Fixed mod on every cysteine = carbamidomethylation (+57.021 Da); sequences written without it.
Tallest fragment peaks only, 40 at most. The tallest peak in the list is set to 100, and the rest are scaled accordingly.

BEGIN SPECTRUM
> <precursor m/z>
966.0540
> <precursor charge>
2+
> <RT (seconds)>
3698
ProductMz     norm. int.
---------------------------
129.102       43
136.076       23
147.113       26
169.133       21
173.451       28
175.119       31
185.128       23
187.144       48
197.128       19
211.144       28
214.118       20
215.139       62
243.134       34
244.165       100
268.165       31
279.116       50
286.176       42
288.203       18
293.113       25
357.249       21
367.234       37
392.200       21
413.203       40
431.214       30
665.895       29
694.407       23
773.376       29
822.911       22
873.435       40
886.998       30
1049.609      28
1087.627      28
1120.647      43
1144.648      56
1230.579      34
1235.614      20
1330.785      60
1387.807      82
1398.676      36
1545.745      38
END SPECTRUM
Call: TIESLGPIANASVHIAIPK (prob. 99%)
PTMs: none; Monoisotopic mass: 1930.0888 Da; Bonds covered: 9 of 18; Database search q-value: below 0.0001; Protein: Flagellar M-ring protein (fliF, A0AA86AL96); Position in protein: 144-162
Ion assignments:
* 129.102 = y(1)-H2O
* 147.113 = y(1)
* 185.128 = internal IA
* 187.144 = a(2)
* 197.128 = b(2)-H2O
* 211.144 = internal PI
* 215.139 = b(2)
* 243.134 = internal IE
* 244.165 = y(2)
* 268.165 = internal LGP
* 357.249 = y(3)
* 413.203 = b(4)-H2O
* 431.214 = b(4)
* 665.895 = y(13)^2
* 694.407 = y(14)^2
* 1049.609 = y(10)
* 1120.647 = y(11)
* 1330.785 = y(13)
* 1387.807 = y(14)

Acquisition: The study covers Sulfurospirillum multivorans and Sulfurospirillum cavolei NBRC 109482. Experimental condition: material: cells; extract: crude extract, short SDS gel cleanup. Cleavage enzyme: trypsin. The peptide ions were fragmented by HCD; the mass spectrometer was Orbitrap Fusion.